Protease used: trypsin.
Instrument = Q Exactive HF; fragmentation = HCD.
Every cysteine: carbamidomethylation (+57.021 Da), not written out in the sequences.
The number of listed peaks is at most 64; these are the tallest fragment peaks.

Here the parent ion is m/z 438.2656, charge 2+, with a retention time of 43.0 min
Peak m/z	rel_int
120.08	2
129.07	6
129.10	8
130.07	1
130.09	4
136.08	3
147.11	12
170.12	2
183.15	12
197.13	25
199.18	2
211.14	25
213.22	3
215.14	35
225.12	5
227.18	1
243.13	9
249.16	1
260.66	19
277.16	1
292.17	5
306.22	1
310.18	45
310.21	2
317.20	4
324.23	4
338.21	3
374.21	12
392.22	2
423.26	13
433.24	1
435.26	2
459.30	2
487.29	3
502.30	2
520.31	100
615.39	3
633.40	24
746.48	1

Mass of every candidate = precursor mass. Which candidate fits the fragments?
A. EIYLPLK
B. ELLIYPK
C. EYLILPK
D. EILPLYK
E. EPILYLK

D
The number of matched b and y ions is 5 for A, 7 for B, 2 for C, 9 for D and 3 for E.

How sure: 98%
Labelled peaks:
129.10: y1-H2O
130.09: y1-NH3
136.08: Imm-Y
147.11: y1
183.15: LP-CO internal
199.18: IL-CO internal
211.14: LP internal
215.14: a2
225.12: b2-H2O
227.18: IL internal
243.13: b2
249.16: LY-CO internal
260.66: y4++
277.16: LY internal
292.17: y2-H2O
310.18: y2
317.20: y5++
324.23: ILP internal
338.21: b3-H2O
374.21: PLY internal
423.26: y3
435.26: b4-H2O
487.29: LPLY internal
502.30: y4-H2O
520.31: y4
633.40: y5
746.48: y6